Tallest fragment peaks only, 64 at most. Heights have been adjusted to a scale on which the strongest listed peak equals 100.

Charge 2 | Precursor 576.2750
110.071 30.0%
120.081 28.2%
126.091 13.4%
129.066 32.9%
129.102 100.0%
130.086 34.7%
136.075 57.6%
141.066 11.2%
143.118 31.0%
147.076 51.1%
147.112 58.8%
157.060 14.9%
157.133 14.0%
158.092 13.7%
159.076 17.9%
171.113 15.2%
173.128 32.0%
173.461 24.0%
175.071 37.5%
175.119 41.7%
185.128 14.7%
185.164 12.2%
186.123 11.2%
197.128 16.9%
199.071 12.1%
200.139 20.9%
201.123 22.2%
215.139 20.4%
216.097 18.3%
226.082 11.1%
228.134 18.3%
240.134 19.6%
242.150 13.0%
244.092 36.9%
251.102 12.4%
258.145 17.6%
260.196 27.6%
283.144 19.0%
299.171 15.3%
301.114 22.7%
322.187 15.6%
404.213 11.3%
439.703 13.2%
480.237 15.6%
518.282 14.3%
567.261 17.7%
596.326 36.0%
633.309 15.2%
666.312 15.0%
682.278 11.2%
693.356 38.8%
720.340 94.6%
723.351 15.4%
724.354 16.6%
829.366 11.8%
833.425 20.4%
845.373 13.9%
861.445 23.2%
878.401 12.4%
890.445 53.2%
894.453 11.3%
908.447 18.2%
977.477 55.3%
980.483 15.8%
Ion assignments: y1 +K (147.112), y2 +I (260.196), y4 +EE (518.282), y5 +D (633.309), y6 +S (720.340), y7 +L (833.425), y8 +G (890.445), y9 +S (977.477), b2 +SS (175.071), y1-H2O (129.102), y1-NH3 (130.086), y9-H2O++ (480.237), b2-H2O (157.060), b3-H2O (244.092), b4-H2O (301.114), a2 (147.076), internal SGL-H2O (240.134), internal SGL (258.145)
ID: SSSGLSDEEIK
Chance of being right: 99%
Modifications: none
Precursor error: +0.1 ppm
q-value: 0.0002
Neutral mass: 1150.535 Da
Residues whose order the peaks leave open: none

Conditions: Mouse cecal microbial communities were incubated anaerobically in diluted medium with inulin, either unlabeled or uniformly 13C-labeled, to trace substrate assimilation into proteins by proteomic stable isotope probing. Samples were taken over a 24-hour time course (0–24 h) with biological replicates and analysed by label-free metaproteomics. Peptides were produced with trypsin as the protease. Tandem mass spectra were obtained on Orbitrap Fusion by means of HCD fragmentation.